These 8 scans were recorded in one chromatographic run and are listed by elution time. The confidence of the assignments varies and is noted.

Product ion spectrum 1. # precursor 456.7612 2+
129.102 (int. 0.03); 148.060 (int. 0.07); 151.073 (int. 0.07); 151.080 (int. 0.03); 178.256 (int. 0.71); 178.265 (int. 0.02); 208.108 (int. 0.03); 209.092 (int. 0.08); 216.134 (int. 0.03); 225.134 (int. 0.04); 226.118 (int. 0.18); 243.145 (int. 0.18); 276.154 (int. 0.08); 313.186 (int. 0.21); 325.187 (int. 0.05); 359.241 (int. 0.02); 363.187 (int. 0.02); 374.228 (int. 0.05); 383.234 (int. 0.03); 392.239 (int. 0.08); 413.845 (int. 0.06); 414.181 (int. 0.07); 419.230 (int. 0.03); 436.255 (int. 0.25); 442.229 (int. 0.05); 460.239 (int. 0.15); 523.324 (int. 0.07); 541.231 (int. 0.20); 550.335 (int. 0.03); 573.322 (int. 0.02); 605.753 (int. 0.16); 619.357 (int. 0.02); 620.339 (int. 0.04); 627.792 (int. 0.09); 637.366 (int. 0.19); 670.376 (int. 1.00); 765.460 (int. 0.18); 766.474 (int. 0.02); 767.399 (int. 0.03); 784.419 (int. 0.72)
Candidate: KNPLPSKE
Confidence: high, 98%
Chemical formula: C40H69N11O13
Observed mass: 911.508 Da
Peak labels:
129.102 (int. 0.03) = ?; 148.060 (int. 0.07) = y1; 151.073 (int. 0.07) = ?; 151.080 (int. 0.03) = ?; 178.256 (int. 0.71) = ?; 178.265 (int. 0.02) = ?; 208.108 (int. 0.03) = ?; 209.092 (int. 0.08) = ?; 216.134 (int. 0.03) = SK internal; 225.134 (int. 0.04) = b2-H2O; 226.118 (int. 0.18) = b2-NH3; 243.145 (int. 0.18) = b2; 276.154 (int. 0.08) = y2; 313.186 (int. 0.21) = PSK internal; 325.187 (int. 0.05) = NPL internal; 359.241 (int. 0.02) = ?; 363.187 (int. 0.02) = y3; 374.228 (int. 0.05) = b7-H2O^2+; 383.234 (int. 0.03) = b7^2+; 392.239 (int. 0.08) = ?; 413.845 (int. 0.06) = ?; 414.181 (int. 0.07) = ?; 419.230 (int. 0.03) = ?; 436.255 (int. 0.25) = b4-NH3; 442.229 (int. 0.05) = y4-H2O; 460.239 (int. 0.15) = y4; 523.324 (int. 0.07) = PLPSK internal; 541.231 (int. 0.20) = ?; 550.335 (int. 0.03) = b5; 573.322 (int. 0.02) = y5; 605.753 (int. 0.16) = ?; 619.357 (int. 0.02) = b6-H2O; 620.339 (int. 0.04) = b6-NH3; 627.792 (int. 0.09) = ?; 637.366 (int. 0.19) = b6; 670.376 (int. 1.00) = y6; 765.460 (int. 0.18) = b7; 766.474 (int. 0.02) = ?; 767.399 (int. 0.03) = y7-NH3; 784.419 (int. 0.72) = y7

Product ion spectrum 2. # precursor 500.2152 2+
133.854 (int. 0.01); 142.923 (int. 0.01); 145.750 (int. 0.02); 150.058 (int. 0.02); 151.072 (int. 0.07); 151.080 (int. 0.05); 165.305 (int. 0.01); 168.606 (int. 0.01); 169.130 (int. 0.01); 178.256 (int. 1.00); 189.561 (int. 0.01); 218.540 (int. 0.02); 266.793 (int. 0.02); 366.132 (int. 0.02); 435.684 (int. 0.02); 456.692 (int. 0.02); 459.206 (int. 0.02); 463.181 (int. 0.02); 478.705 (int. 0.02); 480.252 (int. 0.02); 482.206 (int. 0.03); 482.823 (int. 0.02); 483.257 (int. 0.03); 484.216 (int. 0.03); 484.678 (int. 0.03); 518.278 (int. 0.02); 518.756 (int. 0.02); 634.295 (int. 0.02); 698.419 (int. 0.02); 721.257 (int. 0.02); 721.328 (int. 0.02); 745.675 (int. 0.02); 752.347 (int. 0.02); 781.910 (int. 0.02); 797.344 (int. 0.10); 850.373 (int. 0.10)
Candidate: MASRTSSEM
Confidence: medium, 75%
Observed mass: 998.416 Da
Peak labels:
133.854 (int. 0.01) = ?; 142.923 (int. 0.01) = ?; 145.750 (int. 0.02) = ?; 150.058 (int. 0.02) = y1; 151.072 (int. 0.07) = ?; 151.080 (int. 0.05) = ?; 165.305 (int. 0.01) = ?; 168.606 (int. 0.01) = ?; 169.130 (int. 0.01) = ?; 178.256 (int. 1.00) = ?; 189.561 (int. 0.01) = ?; 218.540 (int. 0.02) = ?; 266.793 (int. 0.02) = ?; 366.132 (int. 0.02) = y3; 435.684 (int. 0.02) = ?; 456.692 (int. 0.02) = ?; 459.206 (int. 0.02) = ?; 463.181 (int. 0.02) = ?; 478.705 (int. 0.02) = ?; 480.252 (int. 0.02) = ?; 482.206 (int. 0.03) = ?; 482.823 (int. 0.02) = ?; 483.257 (int. 0.03) = ?; 484.216 (int. 0.03) = ?; 484.678 (int. 0.03) = ?; 518.278 (int. 0.02) = ?; 518.756 (int. 0.02) = ?; 634.295 (int. 0.02) = b6; 698.419 (int. 0.02) = ?; 721.257 (int. 0.02) = ?; 721.328 (int. 0.02) = b7; 745.675 (int. 0.02) = ?; 752.347 (int. 0.02) = ?; 781.910 (int. 0.02) = ?; 797.344 (int. 0.10) = y7; 850.373 (int. 0.10) = b8

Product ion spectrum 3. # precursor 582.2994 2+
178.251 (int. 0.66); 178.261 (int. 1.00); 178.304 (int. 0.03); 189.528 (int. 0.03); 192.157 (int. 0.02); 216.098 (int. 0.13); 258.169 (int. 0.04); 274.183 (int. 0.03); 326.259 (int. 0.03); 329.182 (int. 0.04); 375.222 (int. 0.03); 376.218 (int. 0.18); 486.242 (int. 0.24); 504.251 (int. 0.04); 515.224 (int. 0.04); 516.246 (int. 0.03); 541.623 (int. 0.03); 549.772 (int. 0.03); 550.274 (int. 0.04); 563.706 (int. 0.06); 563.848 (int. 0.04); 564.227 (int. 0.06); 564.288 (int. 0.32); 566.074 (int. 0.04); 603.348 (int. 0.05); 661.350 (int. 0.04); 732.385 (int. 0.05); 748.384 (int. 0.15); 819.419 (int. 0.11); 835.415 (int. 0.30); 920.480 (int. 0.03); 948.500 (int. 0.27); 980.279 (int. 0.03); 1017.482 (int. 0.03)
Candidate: SQISSGTQVEK
Confidence: high, 99%
Chemical formula: C47H82N14O20
Observed mass: 1162.584 Da
Peak labels:
178.251 (int. 0.66) = ?; 178.261 (int. 1.00) = ?; 178.304 (int. 0.03) = ?; 189.528 (int. 0.03) = ?; 192.157 (int. 0.02) = ?; 216.098 (int. 0.13) = b2; 258.169 (int. 0.04) = ?; 274.183 (int. 0.03) = ?; 326.259 (int. 0.03) = ?; 329.182 (int. 0.04) = b3; 375.222 (int. 0.03) = y3; 376.218 (int. 0.18) = ?; 486.242 (int. 0.24) = ?; 504.251 (int. 0.04) = ?; 515.224 (int. 0.04) = ?; 516.246 (int. 0.03) = ?; 541.623 (int. 0.03) = ?; 549.772 (int. 0.03) = ?; 550.274 (int. 0.04) = ?; 563.706 (int. 0.06) = ?; 563.848 (int. 0.04) = ?; 564.227 (int. 0.06) = ?; 564.288 (int. 0.32) = ?; 566.074 (int. 0.04) = ?; 603.348 (int. 0.05) = ?; 661.350 (int. 0.04) = y6; 732.385 (int. 0.05) = ?; 748.384 (int. 0.15) = y7; 819.419 (int. 0.11) = ?; 835.415 (int. 0.30) = y8; 920.480 (int. 0.03) = ?; 948.500 (int. 0.27) = y9; 980.279 (int. 0.03) = ?; 1017.482 (int. 0.03) = b10

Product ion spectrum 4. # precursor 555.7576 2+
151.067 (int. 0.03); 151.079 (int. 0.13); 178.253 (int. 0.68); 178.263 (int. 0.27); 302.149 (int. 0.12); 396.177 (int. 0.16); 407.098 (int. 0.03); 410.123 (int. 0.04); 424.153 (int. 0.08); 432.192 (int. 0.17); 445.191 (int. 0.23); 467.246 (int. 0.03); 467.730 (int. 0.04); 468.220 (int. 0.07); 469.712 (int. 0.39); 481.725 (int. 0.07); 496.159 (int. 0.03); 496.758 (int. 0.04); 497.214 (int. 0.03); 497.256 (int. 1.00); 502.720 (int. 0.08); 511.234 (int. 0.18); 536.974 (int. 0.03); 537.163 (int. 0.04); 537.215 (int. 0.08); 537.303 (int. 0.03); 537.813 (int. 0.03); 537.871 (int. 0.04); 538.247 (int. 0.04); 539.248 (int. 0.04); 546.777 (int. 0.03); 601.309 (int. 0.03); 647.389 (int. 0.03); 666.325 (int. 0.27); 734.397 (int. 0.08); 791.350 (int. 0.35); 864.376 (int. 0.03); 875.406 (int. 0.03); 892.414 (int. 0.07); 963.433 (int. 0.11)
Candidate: no reliable match
Observed mass: 1109.501 Da

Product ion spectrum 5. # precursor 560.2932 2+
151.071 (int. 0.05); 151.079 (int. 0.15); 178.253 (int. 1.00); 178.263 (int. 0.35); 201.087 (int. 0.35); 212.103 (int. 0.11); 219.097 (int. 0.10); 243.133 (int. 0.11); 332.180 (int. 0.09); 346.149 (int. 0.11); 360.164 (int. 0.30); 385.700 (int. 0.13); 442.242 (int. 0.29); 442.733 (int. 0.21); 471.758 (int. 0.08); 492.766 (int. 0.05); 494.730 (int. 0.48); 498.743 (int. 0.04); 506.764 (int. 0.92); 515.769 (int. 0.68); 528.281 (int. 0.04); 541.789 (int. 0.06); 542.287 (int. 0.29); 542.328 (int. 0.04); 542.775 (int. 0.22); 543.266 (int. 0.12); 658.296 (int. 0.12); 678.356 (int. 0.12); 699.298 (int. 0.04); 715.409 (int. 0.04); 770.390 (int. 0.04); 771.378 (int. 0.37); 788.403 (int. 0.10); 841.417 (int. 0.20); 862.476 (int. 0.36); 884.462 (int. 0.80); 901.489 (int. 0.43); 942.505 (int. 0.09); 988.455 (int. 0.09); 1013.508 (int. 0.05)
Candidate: QEFNRLLEA
Confidence: fairly high, 90%
Chemical formula: C49H78N14O16
Observed mass: 1118.572 Da
Peak labels:
151.071 (int. 0.05) = ?; 151.079 (int. 0.15) = ?; 178.253 (int. 1.00) = ?; 178.263 (int. 0.35) = ?; 201.087 (int. 0.35) = y2-H2O; 212.103 (int. 0.11) = ?; 219.097 (int. 0.10) = y2; 243.133 (int. 0.11) = LE internal; 332.180 (int. 0.09) = y3; 346.149 (int. 0.11) = ?; 360.164 (int. 0.30) = ?; 385.700 (int. 0.13) = b6-H2O^2+; 442.242 (int. 0.29) = b7-H2O^2+; 442.733 (int. 0.21) = b7-NH3^2+; 471.758 (int. 0.08) = ?; 492.766 (int. 0.05) = ?; 494.730 (int. 0.48) = ?; 498.743 (int. 0.04) = ?; 506.764 (int. 0.92) = b8-H2O^2+; 515.769 (int. 0.68) = b8^2+; 528.281 (int. 0.04) = ?; 541.789 (int. 0.06) = ?; 542.287 (int. 0.29) = ?; 542.328 (int. 0.04) = ?; 542.775 (int. 0.22) = ?; 543.266 (int. 0.12) = ?; 658.296 (int. 0.12) = b5-NH3; 678.356 (int. 0.12) = ?; 699.298 (int. 0.04) = ?; 715.409 (int. 0.04) = y6; 770.390 (int. 0.04) = b6-H2O; 771.378 (int. 0.37) = b6-NH3; 788.403 (int. 0.10) = b6; 841.417 (int. 0.20) = ?; 862.476 (int. 0.36) = y7; 884.462 (int. 0.80) = b7-NH3; 901.489 (int. 0.43) = b7; 942.505 (int. 0.09) = ?; 988.455 (int. 0.09) = ?; 1013.508 (int. 0.05) = b8-NH3

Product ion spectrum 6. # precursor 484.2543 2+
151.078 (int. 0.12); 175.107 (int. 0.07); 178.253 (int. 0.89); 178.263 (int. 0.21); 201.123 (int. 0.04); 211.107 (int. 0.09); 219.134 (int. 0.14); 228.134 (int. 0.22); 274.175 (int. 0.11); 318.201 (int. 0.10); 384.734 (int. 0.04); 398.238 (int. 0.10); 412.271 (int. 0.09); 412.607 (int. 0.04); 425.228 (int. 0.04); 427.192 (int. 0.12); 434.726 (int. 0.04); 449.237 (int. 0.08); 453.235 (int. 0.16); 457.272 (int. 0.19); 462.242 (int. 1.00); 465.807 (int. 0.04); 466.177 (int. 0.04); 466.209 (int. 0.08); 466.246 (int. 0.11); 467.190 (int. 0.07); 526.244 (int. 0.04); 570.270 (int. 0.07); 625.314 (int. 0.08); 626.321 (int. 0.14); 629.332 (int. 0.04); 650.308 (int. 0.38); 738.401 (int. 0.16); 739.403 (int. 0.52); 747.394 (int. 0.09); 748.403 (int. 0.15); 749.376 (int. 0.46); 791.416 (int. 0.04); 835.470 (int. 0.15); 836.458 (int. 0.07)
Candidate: unidentified
Observed mass: 966.494 Da

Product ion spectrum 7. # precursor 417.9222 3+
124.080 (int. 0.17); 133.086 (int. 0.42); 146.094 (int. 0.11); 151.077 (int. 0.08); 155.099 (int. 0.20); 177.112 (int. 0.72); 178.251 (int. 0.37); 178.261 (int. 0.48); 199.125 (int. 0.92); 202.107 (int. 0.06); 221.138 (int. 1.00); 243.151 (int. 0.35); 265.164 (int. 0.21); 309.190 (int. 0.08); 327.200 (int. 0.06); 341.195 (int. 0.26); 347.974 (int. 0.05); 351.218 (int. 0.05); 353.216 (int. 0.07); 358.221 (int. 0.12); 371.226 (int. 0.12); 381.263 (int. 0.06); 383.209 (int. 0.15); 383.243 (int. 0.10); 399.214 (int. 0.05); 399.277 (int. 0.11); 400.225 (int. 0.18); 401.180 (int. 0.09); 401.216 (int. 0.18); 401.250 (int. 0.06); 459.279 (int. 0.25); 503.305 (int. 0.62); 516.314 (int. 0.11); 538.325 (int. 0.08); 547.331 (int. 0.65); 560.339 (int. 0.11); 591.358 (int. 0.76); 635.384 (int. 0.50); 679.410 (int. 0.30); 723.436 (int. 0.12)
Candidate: unidentified
Observed mass: 1250.745 Da

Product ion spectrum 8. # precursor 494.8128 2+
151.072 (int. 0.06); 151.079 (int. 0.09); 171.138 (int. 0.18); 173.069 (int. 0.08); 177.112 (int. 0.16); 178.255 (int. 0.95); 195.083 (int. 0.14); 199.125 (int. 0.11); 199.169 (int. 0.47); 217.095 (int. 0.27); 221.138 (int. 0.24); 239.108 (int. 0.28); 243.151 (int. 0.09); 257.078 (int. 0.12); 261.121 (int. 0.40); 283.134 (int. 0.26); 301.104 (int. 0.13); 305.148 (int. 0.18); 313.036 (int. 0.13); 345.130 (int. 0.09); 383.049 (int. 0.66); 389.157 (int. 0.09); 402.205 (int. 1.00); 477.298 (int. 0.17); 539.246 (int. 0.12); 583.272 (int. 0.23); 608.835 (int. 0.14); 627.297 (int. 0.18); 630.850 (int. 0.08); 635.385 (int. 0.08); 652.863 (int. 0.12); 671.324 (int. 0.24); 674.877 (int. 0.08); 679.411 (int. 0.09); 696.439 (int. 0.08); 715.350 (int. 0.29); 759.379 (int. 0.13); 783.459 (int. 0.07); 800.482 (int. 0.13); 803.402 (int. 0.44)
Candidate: no reliable match
Observed mass: 987.611 Da

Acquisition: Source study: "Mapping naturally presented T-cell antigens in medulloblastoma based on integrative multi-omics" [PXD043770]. The specimen is from Homo sapiens. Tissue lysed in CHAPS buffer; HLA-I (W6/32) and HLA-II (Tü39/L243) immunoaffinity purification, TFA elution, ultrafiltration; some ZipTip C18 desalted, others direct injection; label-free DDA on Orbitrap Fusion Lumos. Recorded for this sample: material: brain tumor tissue; clinical group: medulloblastoma; extract: HLA class I immunoprecipitation (W6/32). Measurement was carried out with no protease digestion. Data were collected with CID fragmentation on Orbitrap Fusion Lumos.